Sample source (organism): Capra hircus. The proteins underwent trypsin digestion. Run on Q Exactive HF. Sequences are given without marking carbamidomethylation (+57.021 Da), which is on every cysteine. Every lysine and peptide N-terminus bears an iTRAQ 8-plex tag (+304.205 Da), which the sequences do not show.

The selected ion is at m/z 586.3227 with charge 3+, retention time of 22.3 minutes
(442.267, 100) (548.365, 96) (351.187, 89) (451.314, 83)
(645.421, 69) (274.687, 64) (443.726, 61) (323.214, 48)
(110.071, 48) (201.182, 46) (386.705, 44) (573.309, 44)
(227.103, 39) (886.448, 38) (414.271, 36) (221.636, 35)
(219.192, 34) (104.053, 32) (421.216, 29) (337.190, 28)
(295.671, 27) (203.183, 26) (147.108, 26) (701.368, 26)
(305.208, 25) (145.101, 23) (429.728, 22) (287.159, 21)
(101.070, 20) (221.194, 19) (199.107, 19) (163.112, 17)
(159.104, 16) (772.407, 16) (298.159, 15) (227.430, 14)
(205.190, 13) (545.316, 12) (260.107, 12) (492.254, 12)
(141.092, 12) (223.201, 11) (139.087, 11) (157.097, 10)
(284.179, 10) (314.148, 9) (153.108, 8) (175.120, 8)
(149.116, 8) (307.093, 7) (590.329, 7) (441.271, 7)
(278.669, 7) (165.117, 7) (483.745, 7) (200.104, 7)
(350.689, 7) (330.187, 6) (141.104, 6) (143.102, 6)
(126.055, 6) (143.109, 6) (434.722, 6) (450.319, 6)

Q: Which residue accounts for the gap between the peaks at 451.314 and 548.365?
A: gap=97.051; residue=proline (P); residue mass=97.053

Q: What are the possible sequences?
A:
1. HMQANPEPPK [99%]

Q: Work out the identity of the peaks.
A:
| m/z | ion |
|---|---|
| 451.314 | y1 |
| 548.365 | y2 |
| 274.687 | y2(2+) |
| 645.421 | y3 |
| 323.214 | y3(2+) |
| 442.267 | b1 |
| 221.636 | b1(2+) |
| 573.309 | b2 |
| 287.159 | b2(2+) |
| 701.368 | b3 |
| 351.187 | b3(2+) |
| 772.407 | b4 |
| 386.705 | b4(2+) |
| 886.448 | b5 |
| 443.726 | b5(2+) |
| 492.254 | b6(2+) |
| 434.722 | b5-H2O(2+) |
| 483.745 | b6-NH3(2+) |
| 414.271 | a1 |
| 545.316 | a2 |
| 199.107 | int PE-CO |
| 227.103 | int PE |
| 260.107 | int MQ |
| 101.070 | imm(Q) |
| 104.053 | imm(M) |
| 110.071 | imm(H) |
| 305.208 | tag ion |

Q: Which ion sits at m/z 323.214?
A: m/z 323.214 is labelled y3(2+), which refers to the last 3 residues (PPK), charge 2+.

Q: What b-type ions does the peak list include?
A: b1, b2, b3, b4, b5 and b6.

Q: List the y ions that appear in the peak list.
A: y1, y2 and y3.